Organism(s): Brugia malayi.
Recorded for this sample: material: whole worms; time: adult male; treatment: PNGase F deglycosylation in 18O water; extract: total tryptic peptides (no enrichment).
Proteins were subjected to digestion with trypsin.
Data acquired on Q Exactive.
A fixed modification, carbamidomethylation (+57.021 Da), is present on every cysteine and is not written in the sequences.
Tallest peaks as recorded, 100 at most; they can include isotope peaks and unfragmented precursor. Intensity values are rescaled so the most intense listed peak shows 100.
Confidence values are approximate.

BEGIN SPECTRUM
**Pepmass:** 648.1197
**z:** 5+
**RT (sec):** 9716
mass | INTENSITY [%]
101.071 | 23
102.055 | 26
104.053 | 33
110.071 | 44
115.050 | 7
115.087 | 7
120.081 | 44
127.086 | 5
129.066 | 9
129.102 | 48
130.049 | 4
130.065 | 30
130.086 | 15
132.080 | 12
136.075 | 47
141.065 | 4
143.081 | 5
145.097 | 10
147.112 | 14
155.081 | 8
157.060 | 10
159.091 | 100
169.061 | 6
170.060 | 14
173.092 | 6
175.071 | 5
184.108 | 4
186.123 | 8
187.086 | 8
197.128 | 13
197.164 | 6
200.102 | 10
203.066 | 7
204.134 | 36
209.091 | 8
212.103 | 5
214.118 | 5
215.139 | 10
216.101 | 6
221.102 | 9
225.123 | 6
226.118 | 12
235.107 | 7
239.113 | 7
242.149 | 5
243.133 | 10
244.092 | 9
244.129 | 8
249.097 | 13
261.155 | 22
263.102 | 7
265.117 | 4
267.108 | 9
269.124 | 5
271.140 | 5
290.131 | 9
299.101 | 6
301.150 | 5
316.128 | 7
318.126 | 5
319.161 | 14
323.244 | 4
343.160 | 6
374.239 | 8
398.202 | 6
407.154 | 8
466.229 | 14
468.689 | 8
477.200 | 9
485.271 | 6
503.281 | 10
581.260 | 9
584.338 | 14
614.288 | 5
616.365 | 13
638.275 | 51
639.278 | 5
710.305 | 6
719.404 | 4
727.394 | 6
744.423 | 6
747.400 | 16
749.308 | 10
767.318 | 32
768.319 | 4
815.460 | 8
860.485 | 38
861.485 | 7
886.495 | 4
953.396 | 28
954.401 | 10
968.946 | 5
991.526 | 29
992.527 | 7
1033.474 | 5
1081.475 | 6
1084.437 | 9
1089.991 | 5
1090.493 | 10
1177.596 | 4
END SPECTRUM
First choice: SDIQHELEELNDRLDEQGGATAAQIEINK
ID confidence: near certain
Modifications: none; Elemental formula: C134H218N40O53; Backbone bonds with an ion: 14 of 28; Order not fixed by the main ion series: S1-D2, I3-H5, L7-E9, L10-E16, Q17-G19, A20-T21
Peak identities: immonium Q (101.071), immonium E (102.055), immonium H (110.071), y1-H2O (129.102), y1-NH3 (130.086), y1 (147.112), a2 (175.071), b2 (203.066), y2-NH3 (244.129), y2 (261.155), y3 (374.239), y4-H2O (485.271), y4 (503.281), b5 (581.260), y5 (616.365), b6 (710.305), y6-NH3 (727.394), y6 (744.423), y7 (815.460), y8 (886.495), b16^2 (968.946), b9 (1081.475), b19^2 (1089.991), b19^2 isotope (1090.493)
Probably mixed in: KLVNEYLMWEGDFDGK [z=3] - y2 (204.134), y3 (319.161), y4 (466.229), b5 (584.338), y6 (638.275), b6 (747.400), y7 (767.318), b7 (860.485), y8 (953.396), b8 (991.526), y9 (1084.437), b9 (1177.596)